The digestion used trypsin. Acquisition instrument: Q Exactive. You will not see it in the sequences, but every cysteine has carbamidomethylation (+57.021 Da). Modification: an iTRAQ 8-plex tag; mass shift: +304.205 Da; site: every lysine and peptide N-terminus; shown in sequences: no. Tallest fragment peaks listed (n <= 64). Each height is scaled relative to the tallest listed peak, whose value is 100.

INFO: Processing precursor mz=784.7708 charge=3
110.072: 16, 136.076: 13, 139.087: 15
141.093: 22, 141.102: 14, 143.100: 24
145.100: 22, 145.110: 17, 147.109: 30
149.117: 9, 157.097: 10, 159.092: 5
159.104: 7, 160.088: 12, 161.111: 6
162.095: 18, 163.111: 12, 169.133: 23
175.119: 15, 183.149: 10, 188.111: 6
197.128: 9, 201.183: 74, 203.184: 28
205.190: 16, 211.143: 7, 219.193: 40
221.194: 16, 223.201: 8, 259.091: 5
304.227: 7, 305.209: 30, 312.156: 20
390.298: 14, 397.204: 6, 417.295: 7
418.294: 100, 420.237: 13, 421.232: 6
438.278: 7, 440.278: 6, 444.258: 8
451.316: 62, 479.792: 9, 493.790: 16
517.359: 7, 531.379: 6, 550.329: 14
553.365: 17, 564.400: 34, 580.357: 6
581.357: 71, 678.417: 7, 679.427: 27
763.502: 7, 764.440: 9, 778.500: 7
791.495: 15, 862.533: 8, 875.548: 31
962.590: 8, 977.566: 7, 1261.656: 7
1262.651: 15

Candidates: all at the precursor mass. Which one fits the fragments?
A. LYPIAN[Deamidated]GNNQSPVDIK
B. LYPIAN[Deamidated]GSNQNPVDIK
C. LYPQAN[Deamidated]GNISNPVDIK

Option A.

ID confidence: strong, 95%
Fragment matches: {"y1": 451.316, "y2": 564.400, "y3": 679.427, "y4": 778.500, "y5": 875.548, "y5^2": 438.278, "y6": 962.590, "b1": 418.294, "b2": 581.357, "b3": 678.417, "b4": 791.495, "b5": 862.533, "b6": 977.566, "b9": 1262.651, "a1": 390.298, "a2": 553.365, "a4": 763.502, "internal PVD": 312.156, "internal PIAN[Deamidated]": 397.204, "imm(Y)": 136.076, "whole tag": 305.209}